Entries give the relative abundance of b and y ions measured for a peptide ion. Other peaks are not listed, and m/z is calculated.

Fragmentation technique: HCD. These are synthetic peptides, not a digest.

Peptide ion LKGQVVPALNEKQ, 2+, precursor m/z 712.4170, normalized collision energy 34
147.0764 [17] <y1>
242.1863 [32] <b2>
275.1714 [33] <y2>
299.2078 [8] <b3>
400.2191 [2] <y7^2>
404.2140 [8] <y3>
427.2664 [10] <b4>
518.2569 [20] <y4>
526.3348 [20] <b5>
625.4032 [35] <b6>
631.3409 [12] <y5>
655.8750 [9] <y12^2>
702.3781 [5] <y6>
722.4559 [1] <b7>
793.4930 [9] <b8>
799.4308 [100] <y7>
898.4993 [23] <y8>
906.5771 [8] <b9>
997.5677 [9] <y9>
1020.6201 [4] <b10>
1125.6262 [2] <y10>
1149.6626 [5] <b11>
1182.6477 [24] <y11>

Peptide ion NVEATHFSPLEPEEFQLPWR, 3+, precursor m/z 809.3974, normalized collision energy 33
175.1190 [23] <y1>
214.1186 [17] <b2>
343.1612 [7] <b3>
361.1983 [7] <y2>
414.1983 [4] <b4>
458.2510 [78] <y3>
492.2327 [3] <b9^2>
515.2460 [4] <b5>
548.7747 [3] <b10^2>
571.3351 [35] <y4>
601.3036 [33] <y9^2>
652.3049 [20] <b6>
699.3937 [32] <y5>
799.3734 [28] <b7>
846.4621 [51] <y6>
886.4053 [47] <b8>
975.5047 [59] <y7>
983.4581 [5] <b9>
1096.5422 [18] <b10>
1104.5472 [39] <y8>
1201.6000 [100] <y9>
1225.5848 [37] <b11>
1330.6426 [8] <y10>

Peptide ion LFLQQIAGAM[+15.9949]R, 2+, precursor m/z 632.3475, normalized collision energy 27
175.1190 [7] <y1>
261.1598 [100] <b2>
322.1544 [5] <y2>
374.2438 [23] <b3>
381.7000 [2] <y7^2>
393.1915 [8] <y3>
445.7293 [12] <y8^2>
450.2129 [57] <y4>
502.2713 [29] <y9^2>
521.2501 [98] <y5>
575.8055 [8] <y10^2>
630.3610 [22] <b5>
634.3341 [62] <y6>
743.4450 [12] <b6>
762.3927 [93] <y7>
814.4822 [6] <b7>
890.4512 [61] <y8>
942.5407 [2] <b9>
1003.5353 [47] <y9>
1150.6038 [4] <y10>

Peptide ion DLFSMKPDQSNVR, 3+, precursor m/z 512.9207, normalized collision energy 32
175.1190 [3] <y1>
229.1183 [20] <b2>
376.1867 [2] <b3>
388.2303 [2] <y3>
408.2039 [6] <y7^2>
472.2514 [21] <y8^2>
475.2623 [6] <y4>
537.7717 [7] <y9^2>
581.2877 [29] <y10^2>
603.3209 [14] <y5>
654.8219 [53] <y11^2>
718.3478 [4] <y6>
815.4006 [100] <y7>
943.4955 [6] <y8>
1074.5360 [1] <y9>

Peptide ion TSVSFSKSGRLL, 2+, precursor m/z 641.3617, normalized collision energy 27
497.7876 [100] <y9^2>
545.3406 [67] <y5>
547.3218 [100] <y10^2>
575.8144 [33] <b11^2>
590.8379 [33] <y11^2>
673.4355 [33] <y6>
760.4676 [100] <y7>
907.5359 [67] <y8>
994.5680 [100] <y9>

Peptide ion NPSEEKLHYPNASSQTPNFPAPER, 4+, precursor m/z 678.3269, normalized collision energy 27
175.1190 [3] <y1>
201.1108 [1] <y3^2>
212.1030 [22] <b2>
285.1557 [22] <y5^2>
299.1350 [1] <b3>
358.6899 [5] <y6^2>
401.2143 [12] <y3>
428.1776 [2] <b4>
464.2378 [23] <y8^2>
472.2514 [10] <y4>
514.7616 [3] <y9^2>
549.7643 [4] <b9^2>
557.2202 [2] <b5>
569.3042 [100] <y5>
595.2797 [4] <b16^3>
622.3069 [1] <y11^2>
655.3122 [1] <b11^2>
690.8307 [4] <b12^2>
714.6677 [9] <b19^3>
716.3726 [12] <y6>
734.3468 [4] <b13^2>
777.8628 [5] <b14^2>
798.3992 [2] <b7>
830.4155 [7] <y7>
841.8921 [13] <b15^2>
892.4159 [24] <b16^2>
927.4683 [19] <y8>
935.4581 [2] <b8>
997.9637 [12] <b18^2>
1028.5160 [1] <y9>
1071.4979 [3] <b19^2>
1098.5215 [4] <b9>